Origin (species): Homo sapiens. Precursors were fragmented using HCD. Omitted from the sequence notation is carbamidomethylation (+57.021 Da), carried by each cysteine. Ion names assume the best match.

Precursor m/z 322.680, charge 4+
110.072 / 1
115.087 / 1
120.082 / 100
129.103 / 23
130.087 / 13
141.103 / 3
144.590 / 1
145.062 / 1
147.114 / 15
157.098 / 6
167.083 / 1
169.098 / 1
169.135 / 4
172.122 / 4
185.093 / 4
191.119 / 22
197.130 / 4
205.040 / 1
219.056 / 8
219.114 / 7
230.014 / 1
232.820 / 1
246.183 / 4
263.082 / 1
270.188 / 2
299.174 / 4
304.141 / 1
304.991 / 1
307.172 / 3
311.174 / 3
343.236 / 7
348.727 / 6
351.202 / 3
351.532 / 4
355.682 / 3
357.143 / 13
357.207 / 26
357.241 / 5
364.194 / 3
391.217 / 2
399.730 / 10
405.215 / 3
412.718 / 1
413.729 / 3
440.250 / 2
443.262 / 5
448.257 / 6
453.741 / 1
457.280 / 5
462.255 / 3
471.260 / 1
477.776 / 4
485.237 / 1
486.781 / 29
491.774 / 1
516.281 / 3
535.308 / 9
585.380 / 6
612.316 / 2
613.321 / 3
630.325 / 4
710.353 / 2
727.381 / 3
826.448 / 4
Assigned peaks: y1 147.114; y2 246.183; y3 343.236; y3++ 172.122; y4 457.280; y5 585.380; y6++ 357.241; y8++ 443.262; y9++ 486.781; y10++ 535.308; y10+++ 357.207; b2 219.114; y1-H2O 129.103; y1-NH3 130.087; y4-NH3 440.250; y6-NH3++ 348.727; y9-H2O++ 477.776; a2 191.119; internal AP-CO 141.103; internal SG 145.062; internal PS-CO 157.098; internal PS-H2O 167.083; internal AP 169.098; internal PV-CO 169.135; internal PS 185.093; internal PV 197.130; internal NPV 311.174; internal PSGD 357.143; internal PSGDK 485.237; Imm-F 120.082
Proposed peptide: FAPSGDKKNPVK
Certainty: probable
Alternative assignments: nothing close
Modified residues: none
Elemental formula: C58H94N16O17
Calculated monoisotopic mass: 1286.6983 Da
Intensity explained: 78%
Backbone bonds with an ion: 9 of 11
Protein match: Protein disulfide-isomerase A4 (PDIA4, P13667)
Position in protein: 605-616
Protein's organism: Homo sapiens